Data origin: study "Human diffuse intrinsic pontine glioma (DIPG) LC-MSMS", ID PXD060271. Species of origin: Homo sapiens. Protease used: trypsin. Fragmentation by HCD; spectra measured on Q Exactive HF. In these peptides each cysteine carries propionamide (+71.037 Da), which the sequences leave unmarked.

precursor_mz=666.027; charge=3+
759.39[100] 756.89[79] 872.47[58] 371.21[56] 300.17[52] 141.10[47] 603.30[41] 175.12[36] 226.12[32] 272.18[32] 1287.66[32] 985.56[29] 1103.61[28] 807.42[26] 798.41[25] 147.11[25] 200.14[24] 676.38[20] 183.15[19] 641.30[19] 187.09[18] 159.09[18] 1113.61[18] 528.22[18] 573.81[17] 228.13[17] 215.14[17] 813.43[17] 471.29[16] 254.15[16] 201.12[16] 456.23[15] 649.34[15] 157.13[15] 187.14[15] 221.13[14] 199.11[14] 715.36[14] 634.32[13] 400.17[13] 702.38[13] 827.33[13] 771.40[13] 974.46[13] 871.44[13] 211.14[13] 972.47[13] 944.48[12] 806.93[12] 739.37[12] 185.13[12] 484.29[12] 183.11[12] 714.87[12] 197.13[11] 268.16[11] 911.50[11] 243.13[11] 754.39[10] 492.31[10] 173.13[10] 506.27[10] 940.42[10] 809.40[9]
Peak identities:
| m/z | ion |
|---|---|
| 175.12 | y1 |
| 456.23 | y4 |
| 603.30 | y5 |
| 759.39 | y7 |
| 872.47 | y8 |
| 985.56 | y9 |
| 1113.61 | y10 |
| 1287.66 | y11 |
| 756.89 | y13²⁺ |
| 813.43 | y14²⁺ |
| 300.17 | b2 |
| 371.21 | b3 |
| 484.29 | b4 |
| 272.18 | a2 |
| 157.13 | internal AL-CO |
| 183.15 | internal LP-CO |
| 185.13 | internal AL |
| 211.14 | internal LP |
| 226.12 | internal PQ |
| 400.17 | internal PQC |
| 528.22 | internal PQCQ |
| 641.30 | internal PQCQL |
| 754.39 | internal PQCQLL |
| 159.09 | imm(W) |
Match: LWALPQCQLLGVFSGHR
Reliability: almost certain
Mods: only the fixed ones; Chemical formula: C92H142N26O22S; Calculated mass: 1995.0513 Da; Share of listed intensity explained: 54%; Organism: Homo sapiens; Neutral mass: 1995.059 Da; Residues whose order the peaks leave open: L1-W2, P5-Q6, G11-V12, S14-H16